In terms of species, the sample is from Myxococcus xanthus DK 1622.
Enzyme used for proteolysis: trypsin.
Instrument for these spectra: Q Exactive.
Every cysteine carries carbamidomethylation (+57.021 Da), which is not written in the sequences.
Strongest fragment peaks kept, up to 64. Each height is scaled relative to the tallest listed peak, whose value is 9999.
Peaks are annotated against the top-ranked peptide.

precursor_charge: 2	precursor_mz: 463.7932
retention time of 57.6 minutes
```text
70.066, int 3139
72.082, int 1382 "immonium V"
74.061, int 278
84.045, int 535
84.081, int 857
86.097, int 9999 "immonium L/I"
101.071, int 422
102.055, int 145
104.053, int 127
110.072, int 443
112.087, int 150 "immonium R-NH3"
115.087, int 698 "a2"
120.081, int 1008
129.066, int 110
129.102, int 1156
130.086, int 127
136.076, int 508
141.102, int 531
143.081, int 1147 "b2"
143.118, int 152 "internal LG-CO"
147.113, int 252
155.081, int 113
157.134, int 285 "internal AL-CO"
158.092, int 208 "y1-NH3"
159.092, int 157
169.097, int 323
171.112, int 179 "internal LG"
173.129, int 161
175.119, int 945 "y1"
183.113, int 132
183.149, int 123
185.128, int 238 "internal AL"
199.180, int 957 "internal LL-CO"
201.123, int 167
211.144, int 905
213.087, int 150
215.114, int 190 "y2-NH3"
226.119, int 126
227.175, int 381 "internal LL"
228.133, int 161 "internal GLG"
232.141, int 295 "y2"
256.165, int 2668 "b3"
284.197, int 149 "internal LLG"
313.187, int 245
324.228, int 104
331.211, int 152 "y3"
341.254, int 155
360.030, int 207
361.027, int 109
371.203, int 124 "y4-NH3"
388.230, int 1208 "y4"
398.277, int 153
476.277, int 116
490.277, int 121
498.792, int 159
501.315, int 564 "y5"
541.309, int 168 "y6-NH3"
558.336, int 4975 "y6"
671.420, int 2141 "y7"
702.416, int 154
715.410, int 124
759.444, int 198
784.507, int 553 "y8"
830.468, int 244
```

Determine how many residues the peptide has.
Residues: 10.

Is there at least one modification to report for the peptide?
No modifications to list.

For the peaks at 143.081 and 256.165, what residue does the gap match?
Delta = 113.084; match: leucine or isoleucine (L/I) (residue mass 113.084).

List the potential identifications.
AALLGLGVGR (very strong)